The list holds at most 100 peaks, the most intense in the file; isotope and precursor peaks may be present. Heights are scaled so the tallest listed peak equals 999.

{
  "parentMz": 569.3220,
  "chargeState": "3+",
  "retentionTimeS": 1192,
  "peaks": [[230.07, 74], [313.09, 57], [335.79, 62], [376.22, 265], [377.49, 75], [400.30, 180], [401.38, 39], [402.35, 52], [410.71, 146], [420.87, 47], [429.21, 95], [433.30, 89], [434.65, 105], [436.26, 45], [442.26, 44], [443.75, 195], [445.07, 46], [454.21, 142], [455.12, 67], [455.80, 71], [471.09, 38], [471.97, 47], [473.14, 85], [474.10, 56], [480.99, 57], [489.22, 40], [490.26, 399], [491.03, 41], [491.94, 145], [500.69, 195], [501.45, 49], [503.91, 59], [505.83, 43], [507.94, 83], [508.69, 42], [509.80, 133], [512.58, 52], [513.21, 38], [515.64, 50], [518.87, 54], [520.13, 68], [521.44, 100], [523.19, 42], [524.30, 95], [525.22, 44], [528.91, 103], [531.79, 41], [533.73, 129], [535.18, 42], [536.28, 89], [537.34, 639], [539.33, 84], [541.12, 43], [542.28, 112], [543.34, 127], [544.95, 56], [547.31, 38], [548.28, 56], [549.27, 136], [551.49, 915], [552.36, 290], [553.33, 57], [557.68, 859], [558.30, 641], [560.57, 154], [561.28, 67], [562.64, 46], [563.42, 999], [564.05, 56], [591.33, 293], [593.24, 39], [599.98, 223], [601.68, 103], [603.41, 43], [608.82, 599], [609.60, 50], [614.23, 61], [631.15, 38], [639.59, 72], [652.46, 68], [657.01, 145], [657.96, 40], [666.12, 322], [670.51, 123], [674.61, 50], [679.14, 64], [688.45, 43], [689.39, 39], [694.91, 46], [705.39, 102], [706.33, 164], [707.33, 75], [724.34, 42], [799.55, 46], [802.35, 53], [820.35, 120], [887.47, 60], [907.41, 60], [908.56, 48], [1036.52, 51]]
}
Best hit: K[+229.1629]AIQESNDTNK[+229.1629]
ID confidence: 0.70
Competing matches: [+229.1629]-KAIQESNDTNK[+229.1629] (0.25)
Marked peaks (best match): 376.22 [y1]; 400.30 [b5^2]; 410.71 [y5^2]; 429.21 [b2]; 443.75 [b6^2]; 454.21 [y6^2]; 490.26 [y2]; 491.94 [b7-H2O^2]; 500.69 [b7^2]; 524.30 [b3-H2O]; 542.28 [b3]; 549.27 [b8-H2O^2]; 558.30 [b8^2]; 563.42 [precursor-H2O^3]; 591.33 [y3]; 599.98 [b9-H2O^2]; 608.82 [b9^2]; 657.01 [b10-H2O^2]; 666.12 [b10^2]; 670.51 [b4]; 706.33 [y4]; 707.33 [y4 13C]; 799.55 [b5]; 820.35 [y5]; 907.41 [y6]; 1036.52 [y7]

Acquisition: The sample was obtained from Homo sapiens. Experimental condition: strain: SH-SY5Y; material: cell lysate; extract: streptavidin enrichment of probe-labelled proteins. The proteins had been digested by trypsin. Acquired on Orbitrap Fusion Lumos with CID. Fragment tolerance: 0.5 m/z.